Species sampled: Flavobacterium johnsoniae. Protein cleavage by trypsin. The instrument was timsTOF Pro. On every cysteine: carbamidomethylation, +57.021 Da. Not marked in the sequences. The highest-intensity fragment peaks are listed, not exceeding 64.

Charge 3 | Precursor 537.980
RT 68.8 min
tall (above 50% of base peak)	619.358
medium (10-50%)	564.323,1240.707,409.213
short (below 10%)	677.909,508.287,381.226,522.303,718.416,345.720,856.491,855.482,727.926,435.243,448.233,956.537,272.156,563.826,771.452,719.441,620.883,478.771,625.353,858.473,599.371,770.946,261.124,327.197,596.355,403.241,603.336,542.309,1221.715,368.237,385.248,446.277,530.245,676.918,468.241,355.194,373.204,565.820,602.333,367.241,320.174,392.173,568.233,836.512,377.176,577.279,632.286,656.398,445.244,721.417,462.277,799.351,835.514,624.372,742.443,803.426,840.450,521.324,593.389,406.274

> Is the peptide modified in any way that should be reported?
No, none to report.

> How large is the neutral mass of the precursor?
1610.918 Da, found by subtracting 1.00728 from the m/z and multiplying the difference by 3.

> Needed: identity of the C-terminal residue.
R, that is, arginine.

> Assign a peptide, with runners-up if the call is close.
ASTLIGLTHVPAYIR
Confidence: 99%

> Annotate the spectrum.
522.303 y4+; 619.358 y5+; 718.416 y6+; 855.482 y7+; 956.537 y8+; 478.771 y8++; 563.826 y10++; 676.918 y12++; 770.946 y14++; 373.204 b4+; 656.398 b7+; 602.333 y5-NH3+; 1221.715 y11-H2O+; 355.194 b4-H2O+; 445.244 int(PAYI); 771.452 y14++ 13C